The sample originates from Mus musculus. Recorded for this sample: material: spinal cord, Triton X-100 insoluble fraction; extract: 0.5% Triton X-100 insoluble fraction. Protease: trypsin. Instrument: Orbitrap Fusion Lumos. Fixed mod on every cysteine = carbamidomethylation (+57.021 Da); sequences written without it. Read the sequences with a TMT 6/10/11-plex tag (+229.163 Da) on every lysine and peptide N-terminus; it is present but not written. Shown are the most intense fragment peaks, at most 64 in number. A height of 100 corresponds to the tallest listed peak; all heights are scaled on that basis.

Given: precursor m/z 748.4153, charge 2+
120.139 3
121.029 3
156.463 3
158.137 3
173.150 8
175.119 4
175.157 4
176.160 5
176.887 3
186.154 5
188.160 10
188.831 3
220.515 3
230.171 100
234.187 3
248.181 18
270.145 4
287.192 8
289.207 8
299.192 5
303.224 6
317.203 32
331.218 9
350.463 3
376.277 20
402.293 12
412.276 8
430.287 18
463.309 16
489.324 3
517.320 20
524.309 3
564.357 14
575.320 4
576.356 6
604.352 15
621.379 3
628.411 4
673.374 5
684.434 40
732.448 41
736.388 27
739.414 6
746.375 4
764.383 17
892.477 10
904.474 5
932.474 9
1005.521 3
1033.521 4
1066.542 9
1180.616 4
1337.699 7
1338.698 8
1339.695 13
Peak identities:
  230.171 cleaved tag
  270.145 int. PAT
  289.207 a1
  317.203 b1
  376.277 y1
  402.293 a2
  412.276 b2-H2O
  430.287 b2
  463.309 y2
  489.324 a3
  517.320 b3
  564.357 y3
  576.356 a4
  604.352 b4
  732.448 y5
  736.388 a5
  739.414 precursor-H2O²⁺
  746.375 b5-H2O
  764.383 b5
  892.477 y6
  904.474 a7
  932.474 b7
  1005.521 a8
  1033.521 b8
  1066.542 y8
Assignment: SLSSCPATSK, probability 99%
Modifications: only the fixed ones
Calculated monoisotopic mass: 1494.8118 Da
Precursor error: +2.9 ppm
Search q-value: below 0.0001
Measured neutral mass: 1494.816 Da
Order taken from the database: P6-A7